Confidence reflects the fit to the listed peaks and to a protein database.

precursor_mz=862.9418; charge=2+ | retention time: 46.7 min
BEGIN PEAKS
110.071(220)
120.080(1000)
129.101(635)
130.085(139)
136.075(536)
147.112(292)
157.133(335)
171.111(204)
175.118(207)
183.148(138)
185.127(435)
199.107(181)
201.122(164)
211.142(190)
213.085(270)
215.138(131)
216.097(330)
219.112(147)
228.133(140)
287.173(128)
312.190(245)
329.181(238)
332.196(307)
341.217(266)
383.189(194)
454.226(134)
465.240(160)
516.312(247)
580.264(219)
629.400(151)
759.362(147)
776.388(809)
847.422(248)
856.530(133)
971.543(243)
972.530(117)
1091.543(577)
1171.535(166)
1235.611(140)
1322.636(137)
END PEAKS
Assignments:
147.112,y1 +K
465.240,y4 +FNG
580.264,y5 +D
776.388,y7 +PV
847.422,y8 +A
1091.543,y10 +PF
1235.611,y12 +GS
1322.636,y13 +S
185.127,b2 +AL
332.196,b3 +F
129.101,y1-H2O
130.085,y1-NH3
759.362,y7-NH3
157.133,a2
216.097,internal-ASG
219.112,internal-FA
383.189,internal-APVD
120.080,Imm-F
Interpretation: ALFASGSPFAPVDFNGK (confidence 90%)
Modifications: none
Formula: C81H117N19O23
Mass error: +7.0 ppm
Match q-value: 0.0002
Measured neutral mass: 1723.869 Da
Order not shown by the fragments: A1-L2, G6-S7, P8-F9, P11-V12, F14-G16

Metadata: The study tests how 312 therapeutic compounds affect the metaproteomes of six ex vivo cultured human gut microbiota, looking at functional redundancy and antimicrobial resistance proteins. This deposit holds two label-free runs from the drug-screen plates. Recorded for this sample: organism: human gut metagenome; material: feces (ex vivo cultured gut microbiota). Protease: trypsin. These are HCD spectra acquired on Orbitrap Exploris 480.